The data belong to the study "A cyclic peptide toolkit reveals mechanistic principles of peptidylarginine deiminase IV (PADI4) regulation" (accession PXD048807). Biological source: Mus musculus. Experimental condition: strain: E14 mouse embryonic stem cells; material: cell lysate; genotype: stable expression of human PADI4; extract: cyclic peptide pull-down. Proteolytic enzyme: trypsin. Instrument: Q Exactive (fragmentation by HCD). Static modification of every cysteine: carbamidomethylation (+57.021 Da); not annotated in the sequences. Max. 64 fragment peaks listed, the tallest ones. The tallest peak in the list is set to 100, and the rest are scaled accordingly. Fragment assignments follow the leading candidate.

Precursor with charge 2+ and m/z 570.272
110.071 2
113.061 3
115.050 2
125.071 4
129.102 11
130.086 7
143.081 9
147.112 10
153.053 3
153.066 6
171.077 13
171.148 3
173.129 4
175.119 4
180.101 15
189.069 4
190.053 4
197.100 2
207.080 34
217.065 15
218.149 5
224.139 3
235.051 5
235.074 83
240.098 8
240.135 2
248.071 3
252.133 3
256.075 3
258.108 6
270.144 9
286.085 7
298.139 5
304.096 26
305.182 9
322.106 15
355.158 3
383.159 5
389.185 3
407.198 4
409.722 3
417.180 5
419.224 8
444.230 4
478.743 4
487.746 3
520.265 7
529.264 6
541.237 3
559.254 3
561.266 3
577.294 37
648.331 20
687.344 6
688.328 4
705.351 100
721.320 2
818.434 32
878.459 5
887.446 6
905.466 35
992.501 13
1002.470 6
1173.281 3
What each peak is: y1+ = 147.112; y2+ = 218.149; y3+ = 305.182; y4+ = 419.224; y6+ = 577.294; y7+ = 648.331; y8+ = 705.351; y9+ = 818.434; y9++ = 409.722; y10+ = 905.466; y11+ = 992.501; b2+ = 235.074; b3+ = 322.106; b8+ = 721.320; y1-H2O+ = 129.102; y1-NH3+ = 130.086; y8-H2O+ = 687.344; y8-NH3+ = 688.328; y10-H2O++ = 444.230; y11-H2O++ = 487.746; b2-CH4SO+ = 171.077; b2-H2O+ = 217.065; b3-CH4SO+ = 258.108; b3-H2O+ = 304.096; b4-H2O+ = 417.180; a2+ = 207.080; precursor-H2O++ = 561.266
Candidate: M[+15.9949]SSLGAGTNSAK, 99%
Elemental formula: C44H78N14O19S; Calculated monoisotopic mass: 1138.5288 Da; Matched intensity: 75%; Protein: Protein Jumonji (Jarid2, Q62315); Residues: 312-323; Organism: Mus musculus; Order not shown by the fragments: G7-T8